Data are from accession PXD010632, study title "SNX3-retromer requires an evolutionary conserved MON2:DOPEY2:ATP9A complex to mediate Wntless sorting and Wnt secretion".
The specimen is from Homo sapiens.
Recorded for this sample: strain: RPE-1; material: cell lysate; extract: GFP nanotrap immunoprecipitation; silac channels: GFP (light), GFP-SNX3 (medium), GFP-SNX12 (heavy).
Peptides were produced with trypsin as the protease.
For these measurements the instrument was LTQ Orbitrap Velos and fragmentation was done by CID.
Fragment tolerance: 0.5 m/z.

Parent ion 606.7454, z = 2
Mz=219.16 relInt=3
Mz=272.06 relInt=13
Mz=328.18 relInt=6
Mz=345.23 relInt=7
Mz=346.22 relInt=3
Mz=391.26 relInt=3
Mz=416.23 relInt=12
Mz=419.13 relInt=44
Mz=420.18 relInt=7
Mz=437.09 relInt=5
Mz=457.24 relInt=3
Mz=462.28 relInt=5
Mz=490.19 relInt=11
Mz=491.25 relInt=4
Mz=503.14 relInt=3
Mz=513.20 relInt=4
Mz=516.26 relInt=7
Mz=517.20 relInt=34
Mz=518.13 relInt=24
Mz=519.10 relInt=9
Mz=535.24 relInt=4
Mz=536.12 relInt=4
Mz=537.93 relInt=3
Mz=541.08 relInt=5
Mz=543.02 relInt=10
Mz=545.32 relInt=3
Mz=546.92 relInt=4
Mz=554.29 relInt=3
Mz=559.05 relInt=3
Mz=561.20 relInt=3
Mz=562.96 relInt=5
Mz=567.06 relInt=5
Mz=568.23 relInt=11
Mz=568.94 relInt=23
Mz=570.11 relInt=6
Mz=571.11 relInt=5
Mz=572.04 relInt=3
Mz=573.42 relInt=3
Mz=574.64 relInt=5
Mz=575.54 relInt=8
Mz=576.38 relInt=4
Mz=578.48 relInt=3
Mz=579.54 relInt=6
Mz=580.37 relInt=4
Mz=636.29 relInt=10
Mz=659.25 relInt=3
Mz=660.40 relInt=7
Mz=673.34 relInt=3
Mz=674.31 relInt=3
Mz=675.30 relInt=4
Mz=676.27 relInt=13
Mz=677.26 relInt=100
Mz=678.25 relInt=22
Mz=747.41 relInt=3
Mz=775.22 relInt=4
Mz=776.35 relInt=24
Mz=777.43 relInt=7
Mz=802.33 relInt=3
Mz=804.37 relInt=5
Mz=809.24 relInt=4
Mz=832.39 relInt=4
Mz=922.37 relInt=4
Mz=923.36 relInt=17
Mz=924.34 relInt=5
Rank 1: EC(cam)FVC(cam)TAC(cam)R(+10)
Confidence: 99%
Modified residues: carbamidomethylation on C2, carbamidomethylation on C5, carbamidomethylation on C8 and a heavy SILAC label on R9; Formula: C41[13C]6H75N11[15N]4O16S3; Theoretical neutral mass: 1211.4761 Da; Mass error: +0.1 ppm; Explained intensity: 49%; Backbone bonds with an ion: 6 of 8; From protein: Four and a half LIM domains protein 2 (FHL2, Q14192); Position in protein: 184-192; Taxon: Homo sapiens; Order not fixed by the main ion series: E1-C2, C8-R9
Fragment assignments: b2-H2O 272.06, y2-NH3 328.18, y2 345.23, y3 416.23, b3-H2O 419.13, b3-H2O iso1 420.18, b3 437.09, y4 517.20, b4 536.12, y5-H2O 659.25, y5 677.26, y6 776.35, y6 iso1 777.43, y7 923.36, y7 iso1 924.34